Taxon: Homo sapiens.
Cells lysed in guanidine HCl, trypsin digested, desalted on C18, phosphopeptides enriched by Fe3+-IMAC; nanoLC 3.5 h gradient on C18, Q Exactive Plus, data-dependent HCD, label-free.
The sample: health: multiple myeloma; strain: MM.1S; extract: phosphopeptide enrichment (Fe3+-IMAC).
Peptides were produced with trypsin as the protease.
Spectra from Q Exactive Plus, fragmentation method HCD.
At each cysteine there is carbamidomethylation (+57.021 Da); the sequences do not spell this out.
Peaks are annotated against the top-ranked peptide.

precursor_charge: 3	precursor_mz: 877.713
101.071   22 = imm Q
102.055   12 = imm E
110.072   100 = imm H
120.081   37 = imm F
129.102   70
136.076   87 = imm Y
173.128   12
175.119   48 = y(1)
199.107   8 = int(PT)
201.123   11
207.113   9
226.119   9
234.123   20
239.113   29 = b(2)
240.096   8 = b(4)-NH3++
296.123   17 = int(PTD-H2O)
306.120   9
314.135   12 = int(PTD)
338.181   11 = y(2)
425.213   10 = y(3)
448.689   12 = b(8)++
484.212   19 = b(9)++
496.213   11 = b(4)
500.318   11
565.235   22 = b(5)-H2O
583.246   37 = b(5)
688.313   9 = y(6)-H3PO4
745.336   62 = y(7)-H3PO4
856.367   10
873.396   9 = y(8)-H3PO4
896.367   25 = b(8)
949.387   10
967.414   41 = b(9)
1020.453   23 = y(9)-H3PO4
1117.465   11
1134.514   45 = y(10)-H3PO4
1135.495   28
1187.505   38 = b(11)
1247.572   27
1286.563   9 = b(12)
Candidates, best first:
  HTEQSPTDAYGVINFQGGS[Phospho]HSYR - 95%
  HTEQSPTDAYGVINFQGGSHS[Phospho]YR - 5%
PTMs: phosphorylation on S19; Elemental formula: C110H160N33O41P; Intensity explained: 76%; Bond coverage: 10 of 22; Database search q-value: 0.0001; Protein: Transient receptor potential cation channel subfamily M member 7 (TRPM7, Q96QT4); Taxon: Homo sapiens; Residues whose order the peaks leave open: H1-T2, E3-Q4, P6-D8, Y10-G11, I13-H20